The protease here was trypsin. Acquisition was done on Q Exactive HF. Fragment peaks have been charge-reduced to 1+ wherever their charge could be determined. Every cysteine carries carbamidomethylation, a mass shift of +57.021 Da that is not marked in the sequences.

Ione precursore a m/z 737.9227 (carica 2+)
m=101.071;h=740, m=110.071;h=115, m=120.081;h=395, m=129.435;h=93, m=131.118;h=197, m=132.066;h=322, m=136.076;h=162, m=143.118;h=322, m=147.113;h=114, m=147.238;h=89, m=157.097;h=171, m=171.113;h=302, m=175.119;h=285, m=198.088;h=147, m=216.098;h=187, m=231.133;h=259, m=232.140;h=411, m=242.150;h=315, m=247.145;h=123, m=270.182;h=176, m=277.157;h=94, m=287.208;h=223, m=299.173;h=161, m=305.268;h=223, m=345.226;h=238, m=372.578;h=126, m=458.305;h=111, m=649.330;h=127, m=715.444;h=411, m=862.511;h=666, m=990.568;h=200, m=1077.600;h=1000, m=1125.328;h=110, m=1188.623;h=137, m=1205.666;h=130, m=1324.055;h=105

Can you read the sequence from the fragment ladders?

For the precursor at m/z 737.9227 in charge state 2+, the neutral mass is 1473.831 Da.

y series read C-terminus first; origin at water plus a proton (19.018):
y1 175.119: +156.101 = R
y2 232.140: +57.021 = G
y3 345.226: +113.086 = L/I
y4 458.305: +113.079 = L/I
y(n) 715.444: +257.139 = tentatively E + K, or R + T, order unknown
y(n) 862.511: +147.067 = F
y(n) 990.568: +128.057 = Q
y(n) 1077.600: +87.032 = S
y(n) 1205.666: +128.066 = Q
Step from the last y ion to MH+: 269.17 = tentatively L/I + R, order unknown

b ions, from the N-terminus, starting at a proton (1.007):
b(n) 157.097: +156.090 = tentatively R, or G + V, order unknown
b(n) 270.182: +113.085 = L/I

Partial sequence: {156.090}LQSQF{257.139}LLGR. Each L may be isoleucine.

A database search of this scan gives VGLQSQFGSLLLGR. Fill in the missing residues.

The gap of 156.090 is VG, calculated 156.090.
The gap of 257.139 is GSL, calculated 257.138.
The whole peptide comes to 1473.830 Da, against 1473.831 measured.

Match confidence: 99%
Fragment annotation: 101.071 (immonium Q), 120.081 (immonium F), 143.118 (internal GL-CO), 157.097 (b2), 171.113 (internal GL), 175.119 (y1), 198.088 (internal QS-H2O), 216.098 (internal QS), 232.140 (y2), 242.150 (internal LQ), 270.182 (b3), 299.173 (internal GLQ), 345.226 (y3), 458.305 (y4), 715.444 (y7), 862.511 (y8), 990.568 (y9), 1077.600 (y10), 1188.623 (y11-NH3), 1205.666 (y11)